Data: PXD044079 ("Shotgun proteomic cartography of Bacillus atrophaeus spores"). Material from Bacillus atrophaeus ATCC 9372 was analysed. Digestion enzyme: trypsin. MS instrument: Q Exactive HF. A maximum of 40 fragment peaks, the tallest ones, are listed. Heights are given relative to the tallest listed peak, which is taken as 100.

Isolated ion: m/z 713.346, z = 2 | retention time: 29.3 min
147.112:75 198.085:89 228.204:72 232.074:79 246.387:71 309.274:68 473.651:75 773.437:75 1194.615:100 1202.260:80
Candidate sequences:
  AC[Carbamidomethyl]GSYNGKDINVK 0.90
PTMs: carbamidomethylation on C2; Theoretical neutral mass: 1424.6718 Da; Share of listed intensity explained: 42%; Bonds covered: 3 of 12; Protein's organism: Bacillus atrophaeus; Order taken from the database: A1-C2, G3-N6, G7-V12
Explained peaks: [(147.112, "y1+"), (232.074, "b2+"), (773.437, "y7+"), (1194.615, "y11+")]